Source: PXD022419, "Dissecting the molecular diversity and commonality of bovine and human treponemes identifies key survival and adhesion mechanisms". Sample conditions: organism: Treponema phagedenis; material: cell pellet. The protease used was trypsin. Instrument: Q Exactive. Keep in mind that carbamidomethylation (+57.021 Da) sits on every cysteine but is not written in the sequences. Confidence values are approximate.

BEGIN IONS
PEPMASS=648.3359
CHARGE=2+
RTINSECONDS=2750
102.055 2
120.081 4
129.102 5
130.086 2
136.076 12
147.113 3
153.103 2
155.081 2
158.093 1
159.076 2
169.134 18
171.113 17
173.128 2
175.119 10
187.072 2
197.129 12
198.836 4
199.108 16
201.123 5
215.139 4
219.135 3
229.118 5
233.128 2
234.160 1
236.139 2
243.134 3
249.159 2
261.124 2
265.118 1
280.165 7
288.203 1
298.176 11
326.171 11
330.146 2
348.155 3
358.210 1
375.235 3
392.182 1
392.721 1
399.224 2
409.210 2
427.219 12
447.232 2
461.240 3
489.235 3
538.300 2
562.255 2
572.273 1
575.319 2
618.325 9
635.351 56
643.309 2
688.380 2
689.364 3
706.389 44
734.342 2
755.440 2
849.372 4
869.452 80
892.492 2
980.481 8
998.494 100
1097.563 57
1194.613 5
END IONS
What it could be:
1) TPVEYAPYSLR [99%]
Mods: none; Chemical formula: C60H90N14O18; Monoisotopic mass: 1294.6558 Da; Cleavages seen: 10 of 10; Precursor neutral mass: 1294.657 Da
Matched peaks:
102.055  immonium E
136.076  immonium Y
158.093  y1-17
169.134  int. PV-28
171.113  a2
173.128  int. SL-28
175.119  y1
197.129  int. PV
199.108  b2
201.123  int. SL
229.118  int. VE
233.128  int. PY-28
261.124  int. PY
280.165  b3-18
288.203  y2
298.176  b3
326.171  int. PVE
330.146  int. PYS-18
348.155  int. PYS
358.210  y3-17
375.235  y3
392.182  int. VEY
399.224  a4
409.210  b4-18
427.219  b4
461.240  int. PYSL
489.235  int. PVEY
538.300  y4
572.273  b5-18
618.325  y5-17
635.351  y5
643.309  b6-18
688.380  y6-18
689.364  y6-17
706.389  y6
869.452  y7
980.481  y8-18
998.494  y8
1097.563  y9
1194.613  y10